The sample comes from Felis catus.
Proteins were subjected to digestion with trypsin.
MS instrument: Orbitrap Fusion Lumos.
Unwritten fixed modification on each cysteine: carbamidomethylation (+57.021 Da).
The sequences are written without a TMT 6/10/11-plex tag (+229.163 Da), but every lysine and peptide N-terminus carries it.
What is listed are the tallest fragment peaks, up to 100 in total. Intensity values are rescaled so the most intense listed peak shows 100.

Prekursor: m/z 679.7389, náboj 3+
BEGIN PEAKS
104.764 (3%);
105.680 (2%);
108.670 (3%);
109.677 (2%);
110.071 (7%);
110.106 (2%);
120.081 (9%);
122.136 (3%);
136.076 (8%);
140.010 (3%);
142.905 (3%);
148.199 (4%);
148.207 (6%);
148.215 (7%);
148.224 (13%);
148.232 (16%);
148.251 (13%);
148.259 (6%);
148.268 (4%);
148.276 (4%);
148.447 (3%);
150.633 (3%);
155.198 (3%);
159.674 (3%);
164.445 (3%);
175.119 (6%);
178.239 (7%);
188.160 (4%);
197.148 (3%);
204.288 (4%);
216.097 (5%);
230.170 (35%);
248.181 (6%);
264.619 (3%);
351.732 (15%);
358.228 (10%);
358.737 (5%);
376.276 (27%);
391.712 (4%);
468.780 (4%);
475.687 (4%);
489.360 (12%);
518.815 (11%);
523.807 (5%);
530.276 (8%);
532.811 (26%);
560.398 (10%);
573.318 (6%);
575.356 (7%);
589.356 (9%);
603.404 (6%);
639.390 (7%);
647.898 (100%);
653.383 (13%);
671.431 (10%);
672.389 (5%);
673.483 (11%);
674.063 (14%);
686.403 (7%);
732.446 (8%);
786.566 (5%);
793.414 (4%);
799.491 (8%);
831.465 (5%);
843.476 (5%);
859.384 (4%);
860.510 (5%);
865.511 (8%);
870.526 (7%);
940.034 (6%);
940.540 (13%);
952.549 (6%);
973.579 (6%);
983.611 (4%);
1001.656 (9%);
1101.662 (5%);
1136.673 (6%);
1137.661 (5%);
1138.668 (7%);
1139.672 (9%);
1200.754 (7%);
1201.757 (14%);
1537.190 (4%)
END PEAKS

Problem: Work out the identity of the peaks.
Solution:
376.276,y1+
489.360,y2+
603.404,y3+
732.446,y4+
860.510,y5+
351.732,b2++
468.780,b4++
532.811,b5++
589.356,b6++
653.383,b7++
831.465,b10++
843.476,y5-NH3+
523.807,b5-H2O++
674.063,precursor-NH3+++
120.081,imm(F)
230.170,intact tag

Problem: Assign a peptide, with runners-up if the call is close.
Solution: KDFSQLQENLK
P(correct): 0.99